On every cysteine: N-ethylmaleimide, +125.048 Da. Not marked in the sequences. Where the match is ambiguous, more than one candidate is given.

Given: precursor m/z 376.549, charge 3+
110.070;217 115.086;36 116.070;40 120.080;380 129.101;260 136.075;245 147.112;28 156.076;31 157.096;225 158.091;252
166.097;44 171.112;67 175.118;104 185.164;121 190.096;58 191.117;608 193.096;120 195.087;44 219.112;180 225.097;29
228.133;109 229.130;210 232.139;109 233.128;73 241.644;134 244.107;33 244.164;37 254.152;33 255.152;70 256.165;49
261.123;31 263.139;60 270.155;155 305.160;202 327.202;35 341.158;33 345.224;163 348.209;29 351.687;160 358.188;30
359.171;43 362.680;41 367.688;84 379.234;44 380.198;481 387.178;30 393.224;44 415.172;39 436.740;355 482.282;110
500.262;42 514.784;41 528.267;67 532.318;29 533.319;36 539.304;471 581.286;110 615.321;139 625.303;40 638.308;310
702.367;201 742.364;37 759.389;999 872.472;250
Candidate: VGVIGYGHIGR [99%]
Mods: none
Calculated monoisotopic mass: 1126.6247 Da
Explained intensity: 59%
Backbone bonds with an ion: 10 of 10
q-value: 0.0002
Stretches of unproven order: none
Fragment annotation:
110.070	H immonium
129.101	a2
136.075	Y immonium
157.096	b2
158.091	y1-NH3
171.112	IG internal
175.118	y1
195.087	GH internal
232.139	y2
241.644	y4 2+
256.165	b3
270.155	y5 2+
327.202	GVIG internal
345.224	y3
351.687	y6 2+
380.198	y7 2+
415.172	GYGH internal
436.740	y8 2+
482.282	y4
514.784	y10 2+
539.304	y5
702.367	y6
742.364	y7-NH3
759.389	y7
872.472	y8

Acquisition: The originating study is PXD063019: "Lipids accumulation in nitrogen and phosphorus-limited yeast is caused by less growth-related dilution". The study's record names Yarrowia lipolytica and Rhodotorula toruloides. The sample: strain: IFO0880; material: cells; method: label-free data-dependent acquisition, Orbitrap Fusion Lumos. Proteolytic enzyme: trypsin. Frag. method: HCD.